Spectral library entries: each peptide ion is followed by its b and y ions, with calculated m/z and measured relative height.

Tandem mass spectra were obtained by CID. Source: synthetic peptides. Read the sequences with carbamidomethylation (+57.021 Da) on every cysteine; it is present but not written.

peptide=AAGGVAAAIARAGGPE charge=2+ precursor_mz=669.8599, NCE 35
586.294=999 [y6]
909.526=902 [b11]
770.416=835 [y8]
841.453=828 [y9]
753.425=753 [b10]
983.527=744 [y11]
1037.585=734 [b13]
657.331=661 [y7]
1094.607=559 [b14]
980.564=531 [b12]
430.193=490 [y5]
569.304=447 [b8]
912.490=446 [y10]
682.388=425 [b9]
245.113=366 [y2]
302.135=365 [y3]
498.267=334 [b7]
427.230=208 [b6]
356.193=185 [b5]
359.156=182 [y4]
570.312=101 [y13++]
596.333=78 [b15++]
257.124=41 [b4]
547.807=31 [b14++]
598.823=28 [y14++]
1082.595=25 [y12]
455.267=15 [b11++]
519.296=9 [b13++]
492.267=6 [y11++]
1196.638=5 [y14]
634.341=5 [y15++]
1139.617=4 [y13]
200.103=2 [b3]
490.785=1 [b12++]
385.711=1 [y8++]
421.230=1 [y9++]
1191.659=1 [b15]

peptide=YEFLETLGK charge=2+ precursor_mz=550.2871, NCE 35
807.461=999 [y7]
293.113=409 [b2]
440.182=211 [b3]
660.393=196 [y6]
418.266=107 [y4]
936.504=61 [y8]
404.234=37 [y7++]
317.218=34 [y3]
682.308=33 [b5]
204.134=32 [y2]
896.440=24 [b7]
953.461=20 [b8]
468.755=14 [y8++]
783.356=10 [b6]
274.158=2 [y5++]
553.266=1 [b4]
547.309=1 [y5]

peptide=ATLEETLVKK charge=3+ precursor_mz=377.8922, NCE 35
480.292=999 [y8++]
173.092=136 [b2]
530.816=121 [y9++]
423.750=86 [y7++]
359.229=67 [y6++]
415.219=54 [b4]
294.708=40 [y5++]
147.113=12 [y1]
493.282=9 [b9++]
487.360=8 [y4]
244.184=8 [y4++]
717.451=6 [y6]
286.176=5 [b3]
645.309=5 [b6]
544.261=5 [b5]
187.642=4 [y3++]
275.208=4 [y2]
588.408=3 [y5]
846.493=1 [y7]
857.461=1 [b8]
374.276=1 [y3]
758.393=1 [b7]

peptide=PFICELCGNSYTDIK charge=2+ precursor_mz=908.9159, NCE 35
1057.462=999 [y9]
897.431=645 [y8]
1170.546=578 [y10]
1459.619=571 [y12]
1557.635=470 [b13]
760.370=385 [b6]
1299.589=366 [y11]
726.367=278 [y6]
647.286=259 [b5]
1572.703=216 [y13]
639.335=176 [y5]
920.400=161 [b7]
1442.608=155 [b12]
840.410=149 [y7]
786.855=142 [y13++]
476.271=142 [y4]
358.213=137 [b3]
1670.719=135 [b14]
1091.465=132 [b9]
518.243=119 [b4]
375.224=100 [y3]
1178.497=71 [b10]
1341.560=68 [b11]
730.313=59 [y12++]
860.389=59 [y14++]
977.422=57 [b8]
260.197=54 [y2]
449.219=13 [y8++]
1719.772=10 [y14]
529.235=7 [y9++]
650.298=6 [y11++]

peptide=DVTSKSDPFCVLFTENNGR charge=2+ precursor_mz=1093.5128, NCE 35
1453.689=999 [y12]
1035.999=516 [y18++]
733.336=424 [b7]
799.382=320 [b14++]
950.469=243 [y8]
1655.748=237 [y14]
837.385=224 [y7]
1568.716=155 [y13]
1049.537=151 [y9]
690.317=151 [y6]
986.465=108 [y17++]
1209.568=95 [y10]
618.309=85 [b6]
1349.641=78 [b12]
935.941=76 [y16++]
977.457=71 [b9]
977.946=71 [b17++]
1006.457=68 [b18++]
460.226=61 [y4]
920.925=57 [b16++]
1496.709=57 [b13]
830.389=55 [b8]
1236.557=47 [b11]
589.269=38 [y5]
784.862=35 [y13++]
1356.636=32 [y11]
675.324=31 [b12++]
1726.799=28 [b15]
531.277=22 [b5]
1137.488=21 [b10]
828.378=21 [y14++]
863.903=20 [b15++]
727.348=19 [y12++]
403.182=18 [b4]
1783.843=18 [y15]
489.232=16 [b9++]
1597.757=13 [b14]
605.288=12 [y10++]
1954.885=10 [b17]
316.150=8 [b3]
569.248=7 [b10++]
1840.842=3 [b16]
1870.875=2 [y16]

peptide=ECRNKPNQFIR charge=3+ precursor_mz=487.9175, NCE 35
387.716=999 [y6++]
774.426=822 [y6]
435.271=778 [y3]
688.320=771 [b5]
563.330=732 [y4]
677.373=585 [y5]
175.119=313 [y1]
451.764=286 [y7++]
644.317=258 [b10++]
288.203=209 [y2]
586.836=202 [y9++]
560.225=194 [b4]
450.211=155 [b7++]
508.785=154 [y8++]
666.851=140 [y10++]
587.775=122 [b9++]
393.190=96 [b6++]
514.241=80 [b8++]
344.663=33 [b5++]
282.169=30 [y4++]
290.081=21 [b2]
899.415=17 [b7]
339.190=16 [y5++]
785.372=13 [b6]
218.139=10 [y3++]
902.521=8 [y7]
1027.474=5 [b8]
1016.564=3 [y8]